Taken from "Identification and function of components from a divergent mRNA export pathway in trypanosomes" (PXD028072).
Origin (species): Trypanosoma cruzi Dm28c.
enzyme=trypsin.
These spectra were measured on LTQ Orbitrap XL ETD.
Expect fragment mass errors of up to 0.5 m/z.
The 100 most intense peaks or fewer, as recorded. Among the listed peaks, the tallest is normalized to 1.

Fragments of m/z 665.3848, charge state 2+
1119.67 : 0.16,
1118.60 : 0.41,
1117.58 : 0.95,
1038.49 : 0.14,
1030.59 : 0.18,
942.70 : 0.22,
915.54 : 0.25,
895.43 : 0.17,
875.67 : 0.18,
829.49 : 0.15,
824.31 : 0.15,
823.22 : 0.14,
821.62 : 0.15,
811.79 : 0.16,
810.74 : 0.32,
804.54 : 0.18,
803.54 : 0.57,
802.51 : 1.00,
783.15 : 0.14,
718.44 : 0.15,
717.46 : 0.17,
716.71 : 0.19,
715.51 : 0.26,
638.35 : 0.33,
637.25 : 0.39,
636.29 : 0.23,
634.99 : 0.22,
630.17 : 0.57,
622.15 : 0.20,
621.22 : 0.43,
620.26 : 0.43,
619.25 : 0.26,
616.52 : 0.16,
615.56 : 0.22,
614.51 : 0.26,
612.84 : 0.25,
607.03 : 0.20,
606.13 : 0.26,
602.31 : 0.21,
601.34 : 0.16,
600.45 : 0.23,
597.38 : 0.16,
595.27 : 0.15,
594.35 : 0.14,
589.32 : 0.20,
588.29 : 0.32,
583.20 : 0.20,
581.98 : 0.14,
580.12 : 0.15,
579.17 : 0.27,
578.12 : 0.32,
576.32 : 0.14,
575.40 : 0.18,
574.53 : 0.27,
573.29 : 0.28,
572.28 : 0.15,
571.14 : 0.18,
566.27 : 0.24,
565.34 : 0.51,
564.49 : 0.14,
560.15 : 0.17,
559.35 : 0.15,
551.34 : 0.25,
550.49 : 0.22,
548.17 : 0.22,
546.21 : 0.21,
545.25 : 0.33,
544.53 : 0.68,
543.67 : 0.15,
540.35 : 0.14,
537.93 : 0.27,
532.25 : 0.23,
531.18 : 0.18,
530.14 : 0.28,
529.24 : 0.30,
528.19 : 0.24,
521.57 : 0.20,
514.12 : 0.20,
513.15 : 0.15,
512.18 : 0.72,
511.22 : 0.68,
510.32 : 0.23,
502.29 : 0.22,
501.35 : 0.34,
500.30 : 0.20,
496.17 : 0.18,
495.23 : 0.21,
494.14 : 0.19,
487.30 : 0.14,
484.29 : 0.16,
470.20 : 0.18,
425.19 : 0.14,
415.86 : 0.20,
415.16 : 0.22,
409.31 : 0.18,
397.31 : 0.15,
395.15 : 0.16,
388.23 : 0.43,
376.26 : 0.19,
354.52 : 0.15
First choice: VLSDISDVILQK (confidence 99%)
Molecular formula: C59H104N14O20
Mass error: -0.1 ppm
Backbone bonds with an ion: 8 of 11
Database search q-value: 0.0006
Observed mass: 1328.755 Da
Stretches of unproven order: V1-L2, L10-K12
Fragment ions: 388.23 -> y3; 501.35 -> y4; 600.45 -> y5; 715.51 -> y6; 802.51 -> y7; 915.54 -> y8; 1030.59 -> y9; 1117.58 -> y10; 415.16 -> b4; 528.19 -> b5; 829.49 -> b8; 510.32 -> b5-H2O; 597.38 -> b6-H2O; 500.30 -> a5; 803.54 -> y7 13C; 1118.60 -> y10 13C